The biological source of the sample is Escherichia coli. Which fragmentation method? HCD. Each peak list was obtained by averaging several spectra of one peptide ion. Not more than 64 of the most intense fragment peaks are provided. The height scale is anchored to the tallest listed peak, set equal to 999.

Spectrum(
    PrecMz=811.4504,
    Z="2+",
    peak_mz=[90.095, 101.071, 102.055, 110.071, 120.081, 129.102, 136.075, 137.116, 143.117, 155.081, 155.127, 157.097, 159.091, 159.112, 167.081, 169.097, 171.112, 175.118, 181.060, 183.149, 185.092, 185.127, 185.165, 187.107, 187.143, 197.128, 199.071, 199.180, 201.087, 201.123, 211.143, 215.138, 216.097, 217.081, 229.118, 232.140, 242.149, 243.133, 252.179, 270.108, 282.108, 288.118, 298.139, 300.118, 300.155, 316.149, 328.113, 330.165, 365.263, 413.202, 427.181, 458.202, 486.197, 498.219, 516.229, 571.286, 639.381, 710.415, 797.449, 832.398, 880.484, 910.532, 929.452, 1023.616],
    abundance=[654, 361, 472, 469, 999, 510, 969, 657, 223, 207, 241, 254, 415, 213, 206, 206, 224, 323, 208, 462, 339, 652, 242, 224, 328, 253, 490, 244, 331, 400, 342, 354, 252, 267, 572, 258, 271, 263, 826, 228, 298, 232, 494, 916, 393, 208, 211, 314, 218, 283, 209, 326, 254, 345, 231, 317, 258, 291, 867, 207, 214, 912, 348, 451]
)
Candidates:
  LPSDWLLSAGLINGR[+10.0083] (confidence 99%)
Calculated monoisotopic mass: 1620.8863 Da
Matched intensity: 29%
Backbone bonds with an ion: 9 of 14
Protein's organism: Escherichia coli
Stretches of unproven order: L1-P2, S3-D4, G10-N13
Peak labels:
  159.09 imm. W
  183.15 a2
  185.13 y1
  211.14 b2
  216.10 int(SAG)
  242.15 y2
  282.11 int(PSD-H2O)
  300.12 int(PSD)
  413.20 b4
  486.20 int(PSDW)
  639.38 y6
  710.42 y7
  797.45 y8
  910.53 y9
  1023.62 y10